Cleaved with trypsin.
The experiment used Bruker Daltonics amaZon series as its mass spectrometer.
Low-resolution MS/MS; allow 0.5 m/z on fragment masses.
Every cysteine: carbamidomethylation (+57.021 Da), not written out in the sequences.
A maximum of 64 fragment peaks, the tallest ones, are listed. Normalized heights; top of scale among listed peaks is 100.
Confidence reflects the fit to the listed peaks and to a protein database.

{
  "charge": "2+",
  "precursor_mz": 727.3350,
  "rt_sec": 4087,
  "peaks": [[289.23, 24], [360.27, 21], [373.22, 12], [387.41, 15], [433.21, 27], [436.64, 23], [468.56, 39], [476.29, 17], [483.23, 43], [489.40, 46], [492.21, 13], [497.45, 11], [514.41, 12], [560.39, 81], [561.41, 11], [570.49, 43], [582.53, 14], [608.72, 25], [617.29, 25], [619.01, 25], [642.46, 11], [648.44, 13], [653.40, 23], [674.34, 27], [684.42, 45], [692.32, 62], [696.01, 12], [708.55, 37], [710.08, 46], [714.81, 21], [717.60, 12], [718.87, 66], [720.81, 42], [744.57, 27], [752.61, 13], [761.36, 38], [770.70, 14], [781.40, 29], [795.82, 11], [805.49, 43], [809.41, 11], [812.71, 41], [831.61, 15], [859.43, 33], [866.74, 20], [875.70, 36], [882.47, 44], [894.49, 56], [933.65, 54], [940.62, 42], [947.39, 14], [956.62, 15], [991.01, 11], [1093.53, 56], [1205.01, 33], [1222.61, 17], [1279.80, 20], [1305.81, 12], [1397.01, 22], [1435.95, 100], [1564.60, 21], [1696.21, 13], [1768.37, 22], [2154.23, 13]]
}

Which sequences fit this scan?
#1 GYTEQMAIAEANR (99%)

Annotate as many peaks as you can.
289.23 is y2, 360.27 is y3, 489.40 is y4, 560.39 is y5, 744.57 is y7, 875.70 is y8, 617.29 is y11^2+, 1397.01 is y12, 781.40 is b7, 894.49 is b8, 1279.80 is b12, 433.21 is b4-H2O, 692.32 is b6-H2O, 947.39 is b9-H2O

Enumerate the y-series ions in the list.
y2, y3, y4, y5, y7, y8, y11 and y12.

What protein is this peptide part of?
Ion-translocating oxidoreductase complex subunit B (rnfB, A0A975GFT5), residues 660 to 672.

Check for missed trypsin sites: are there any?
No missed sites.